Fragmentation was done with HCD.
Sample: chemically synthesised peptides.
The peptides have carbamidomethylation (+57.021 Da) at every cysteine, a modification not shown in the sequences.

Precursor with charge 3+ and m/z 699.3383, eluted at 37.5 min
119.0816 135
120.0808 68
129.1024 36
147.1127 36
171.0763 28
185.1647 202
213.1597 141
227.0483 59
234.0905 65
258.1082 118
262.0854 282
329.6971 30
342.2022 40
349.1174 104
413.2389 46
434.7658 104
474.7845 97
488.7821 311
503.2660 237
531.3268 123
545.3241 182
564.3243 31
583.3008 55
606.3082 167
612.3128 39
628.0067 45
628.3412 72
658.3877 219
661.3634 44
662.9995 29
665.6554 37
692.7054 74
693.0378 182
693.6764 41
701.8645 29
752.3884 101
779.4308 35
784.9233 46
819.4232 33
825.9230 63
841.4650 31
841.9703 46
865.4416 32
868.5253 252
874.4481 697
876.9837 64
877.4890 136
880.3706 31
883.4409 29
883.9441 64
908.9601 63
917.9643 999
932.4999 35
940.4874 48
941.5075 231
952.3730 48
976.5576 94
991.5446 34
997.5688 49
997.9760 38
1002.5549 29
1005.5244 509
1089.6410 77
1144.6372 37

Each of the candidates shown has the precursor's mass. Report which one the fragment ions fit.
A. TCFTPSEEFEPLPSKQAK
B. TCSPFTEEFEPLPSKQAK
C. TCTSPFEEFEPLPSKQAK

Choice B (TCSPFTEEFEPLPSKQAK). Matched fragment ions of the b and y series: 12 for A, 16 for B and 12 for C.

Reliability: secure, 99%
Matched peaks: y16^2 at 917.9643 | y15^2 at 874.4481 | b2 at 262.0854 | y8 at 868.5253 | y6 at 658.3877 | y8^2 at 434.7658 | b3 at 349.1174 | y13^2 at 752.3884 | y11-H2O^2 at 628.3412 | imm(F) at 120.0808 | a2 at 234.0905 | y16-H2O^2 at 908.9601 | y14^2 at 825.9230 | y15^3 at 583.3008 | y9 at 997.5688 | b8 at 952.3730 | y16^3 at 612.3128 | y17^2 at 997.9760 | y17^3 at 665.6554 | y10 at 1144.6372 | y1 at 147.1127 | y1-H2O at 129.1024 | y15-H2O^2 at 865.4416 | y6^2 at 329.6971 | y12^2 at 701.8645
Likely interfering peptide: LVEAIKQGHIPELQEYVK, 3+, precursor 698.72. Ions: b2 at 213.1597 | b3 at 342.2022 | b4 at 413.2389 | y6 at 779.4308 | b9 at 976.5576 | y8 at 1005.5244 | b10 at 1089.6410